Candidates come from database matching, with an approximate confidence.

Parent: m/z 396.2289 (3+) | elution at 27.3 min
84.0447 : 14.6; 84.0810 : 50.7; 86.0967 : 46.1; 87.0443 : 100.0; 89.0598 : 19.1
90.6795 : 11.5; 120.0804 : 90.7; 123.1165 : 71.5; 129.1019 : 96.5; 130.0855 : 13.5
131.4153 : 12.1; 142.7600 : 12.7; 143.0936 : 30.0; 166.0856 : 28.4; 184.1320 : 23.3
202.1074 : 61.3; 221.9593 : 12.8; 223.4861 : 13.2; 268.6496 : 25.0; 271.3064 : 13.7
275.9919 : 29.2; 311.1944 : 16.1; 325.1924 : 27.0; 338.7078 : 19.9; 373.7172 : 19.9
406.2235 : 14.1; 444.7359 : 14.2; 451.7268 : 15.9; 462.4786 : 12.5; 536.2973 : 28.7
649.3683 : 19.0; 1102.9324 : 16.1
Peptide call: HRIEIPFKF - high, 95%
Modified residues: none; Formula: C58H87N15O12; Calculated monoisotopic mass: 1185.6659 Da; Error: -0.8 ppm; Bonds covered: 4 of 8; From protein: Histone-arginine methyltransferase CARM1 (CARM1, Q86X55); Taxon: Homo sapiens; Measured neutral mass: 1185.665 Da; Order taken from the database: H1-E4, F7-K8
Marked peaks: 120.08 [imm F]; 84.08 [imm K-NH3]; 86.10 [imm L/I]; 536.30 [b4]; 166.09 [y1]; 325.19 [b5^2]; 268.65 [b4^2]; 373.72 [b6^2]; 649.37 [b5]; 84.04 [imm E-H2O]

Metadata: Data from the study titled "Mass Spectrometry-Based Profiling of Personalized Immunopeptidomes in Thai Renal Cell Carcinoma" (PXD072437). The sample analysed here came from Homo sapiens. Immunopeptidomes of renal cell carcinoma tumours from 13 patients were profiled to find tumour-specific HLA class I ligands and neoantigens. Patient exome sequencing gave personalised protein databases. Peptides were identified by database search and de novo sequencing, and each tumour's peptides were fractionated and run as a fraction series. Experimental condition: material: kidney tumour tissue; clinical group: renal cell carcinoma; extract: HLA class I immunopeptides (W6/32 immunoprecipitation); fraction: 7. Digestion: none; peptides measured without protease treatment. Recorded on Q Exactive HF.